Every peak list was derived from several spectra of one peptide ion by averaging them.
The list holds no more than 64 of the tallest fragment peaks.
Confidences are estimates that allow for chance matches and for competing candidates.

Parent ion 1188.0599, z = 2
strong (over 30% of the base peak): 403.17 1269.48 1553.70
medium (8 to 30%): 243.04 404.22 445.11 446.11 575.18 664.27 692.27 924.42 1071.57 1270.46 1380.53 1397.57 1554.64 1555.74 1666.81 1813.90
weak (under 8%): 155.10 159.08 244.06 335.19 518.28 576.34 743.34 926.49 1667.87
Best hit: QYGNVFIGVQPTFGYEGDPMR [near certain, 99%]
Formula: C108H155N27O32S; Calculated monoisotopic mass: 2374.1052 Da; Matched intensity: 86%; Cleavages seen: 10 of 20
Fragment matches:
mz,ion
403.17,y3
518.28,y4
575.18,y5
924.42,y8
1071.57,y9
1269.48,y11
1397.57,y12
1553.70,y14
1666.81,y15
1813.90,y16
1380.53,y12-NH3
445.11,b4-H2O
446.11,b4-NH3
692.27,b6-NH3
404.22,y3 iso1
576.34,y5 iso1
1270.46,y11 iso1
1554.64,y14 iso1
1667.87,y15 iso1

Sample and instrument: Biological source: Zea mays. Fragmented by HCD. Fragment tolerance: 0.5 m/z.